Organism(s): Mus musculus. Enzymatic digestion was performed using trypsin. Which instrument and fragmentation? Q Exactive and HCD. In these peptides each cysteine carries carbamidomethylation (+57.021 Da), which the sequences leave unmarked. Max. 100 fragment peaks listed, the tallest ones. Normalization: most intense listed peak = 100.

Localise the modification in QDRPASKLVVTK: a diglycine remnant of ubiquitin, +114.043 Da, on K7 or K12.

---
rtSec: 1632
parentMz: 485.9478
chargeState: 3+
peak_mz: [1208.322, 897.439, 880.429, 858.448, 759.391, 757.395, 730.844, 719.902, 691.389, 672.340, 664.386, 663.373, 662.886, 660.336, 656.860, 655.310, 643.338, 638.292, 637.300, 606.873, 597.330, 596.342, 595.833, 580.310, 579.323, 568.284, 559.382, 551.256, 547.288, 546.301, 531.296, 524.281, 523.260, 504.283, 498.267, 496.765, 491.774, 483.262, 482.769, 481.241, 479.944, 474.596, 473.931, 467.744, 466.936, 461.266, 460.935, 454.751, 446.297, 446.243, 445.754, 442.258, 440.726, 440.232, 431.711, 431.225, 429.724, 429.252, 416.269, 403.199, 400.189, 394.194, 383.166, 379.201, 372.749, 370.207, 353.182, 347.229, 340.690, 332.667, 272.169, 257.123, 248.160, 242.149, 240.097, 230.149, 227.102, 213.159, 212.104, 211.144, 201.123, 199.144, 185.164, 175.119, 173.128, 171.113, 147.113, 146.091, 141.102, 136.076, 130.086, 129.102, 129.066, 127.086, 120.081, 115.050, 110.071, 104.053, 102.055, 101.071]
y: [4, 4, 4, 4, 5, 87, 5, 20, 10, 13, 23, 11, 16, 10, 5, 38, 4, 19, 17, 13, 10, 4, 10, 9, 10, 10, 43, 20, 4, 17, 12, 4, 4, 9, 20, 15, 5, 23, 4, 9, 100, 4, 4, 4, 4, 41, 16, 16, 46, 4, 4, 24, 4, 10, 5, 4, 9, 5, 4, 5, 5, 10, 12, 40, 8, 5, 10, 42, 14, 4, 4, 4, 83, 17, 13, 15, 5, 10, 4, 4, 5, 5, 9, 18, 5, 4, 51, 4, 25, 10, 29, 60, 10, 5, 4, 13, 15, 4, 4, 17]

Supporting ion data: y(1) at 147.113, y(2) at 248.160 and y(4) at 446.297. Fit: K7, not K12. Site: K7. Peptide: QDRPASK[GG]LVVTK.

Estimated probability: 0.99
Peak assignments: 147.113 y(1), 248.160 y(2), 347.229 y(3), 446.297 y(4), 559.382 y(5), 606.873 y(10)²⁺, 664.386 y(11)²⁺, 400.189 b(3), 568.284 b(5), 655.310 b(6), 129.102 y(1)-H2O, 130.086 y(1)-NH3, 230.149 y(2)-H2O, 383.166 b(3)-NH3, 551.256 b(5)-NH3, 637.300 b(6)-H2O, 638.292 b(6)-NH3, 880.429 b(7)-NH3, 496.765 b(8)-H2O²⁺, 546.301 b(9)-H2O²⁺, 595.833 b(10)-H2O²⁺, 101.071 a(1), 479.944 precursor-H2O³⁺, 173.128 int VT-CO, 185.164 int LV-CO, 199.144 int VV, 201.123 int VT, 213.159 int LV, 498.267 int PASK[GG]